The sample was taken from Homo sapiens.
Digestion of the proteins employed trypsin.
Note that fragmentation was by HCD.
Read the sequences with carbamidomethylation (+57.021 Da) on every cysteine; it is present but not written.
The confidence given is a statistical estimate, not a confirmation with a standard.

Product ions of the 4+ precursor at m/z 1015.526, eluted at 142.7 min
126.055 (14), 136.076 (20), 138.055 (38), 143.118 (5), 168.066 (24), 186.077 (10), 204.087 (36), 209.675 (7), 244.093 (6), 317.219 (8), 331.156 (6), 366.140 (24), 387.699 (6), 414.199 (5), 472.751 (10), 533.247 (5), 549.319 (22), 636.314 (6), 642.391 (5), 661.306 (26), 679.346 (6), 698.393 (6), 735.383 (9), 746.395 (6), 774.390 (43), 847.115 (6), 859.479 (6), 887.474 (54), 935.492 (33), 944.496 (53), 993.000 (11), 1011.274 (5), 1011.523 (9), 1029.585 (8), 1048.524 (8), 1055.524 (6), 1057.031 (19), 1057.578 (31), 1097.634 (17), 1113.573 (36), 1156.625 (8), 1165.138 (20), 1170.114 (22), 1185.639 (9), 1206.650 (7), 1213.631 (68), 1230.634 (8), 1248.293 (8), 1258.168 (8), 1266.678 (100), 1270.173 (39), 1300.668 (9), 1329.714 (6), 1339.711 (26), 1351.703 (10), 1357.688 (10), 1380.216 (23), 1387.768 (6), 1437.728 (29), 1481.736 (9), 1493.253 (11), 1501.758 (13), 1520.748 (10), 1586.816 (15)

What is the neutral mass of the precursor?
The calculation (m/z − 1.00728) × 4 returns 4058.075 Da.

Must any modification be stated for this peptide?
No, nothing to report.

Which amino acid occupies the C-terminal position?
Lysine, written K.

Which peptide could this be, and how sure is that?
1. RNDFQLIGIQDGYLSLLQDSGEVREDLRLPEGDLGK (confident)

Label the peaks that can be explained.
y22^2 (1213.631); b7 (887.474); b8 (944.496); b6 (774.390); y23^2 (1270.173); y20^2 (1113.573); y17^2 (935.492); b9 (1057.578); y26^2 (1437.728); b5 (661.306); y25^2 (1380.216); y21^2 (1170.114); y10^2 (549.319); immonium Y (136.076); y19^2 (1057.031); y10 (1097.634); y29^2 (1586.816); y27^2 (1501.758); y18^2 (993.000); y27-17^2 (1493.253); b12 (1357.688); y24^2 (1351.703); b8^2 (472.751); b13 (1520.748); b26^2 (1481.736); b10 (1185.639); prec-17^4 isotope (1011.523); b11 (1300.668); b33^3 (1248.293); y19-17^2 (1048.524); a9 (1029.585); y3 (317.219); a6 (746.395); int(QD) (244.093); b5^2 (331.156); b6^2 (387.699); b12^2 (679.346); y23^3 (847.115); a7 (859.479); b4 (533.247); prec-17^4 (1011.274); int(GIQD) (414.199)

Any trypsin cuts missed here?
Cleavage did not occur after R1, R24 and R28; the total is 3.

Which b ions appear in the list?
b4, b5, b6, b7, b8, b9, b10, b11, b12, b13, b26 and b33.

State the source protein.
Eukaryotic translation initiation factor 5A-1 (EIF5A, P63241), residues 86 to 121.

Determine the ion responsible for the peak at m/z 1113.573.
The peak at m/z 1113.573 is y20^2: the last 20 residues (LQDSGEVREDLRLPEGDLGK), charge 2+.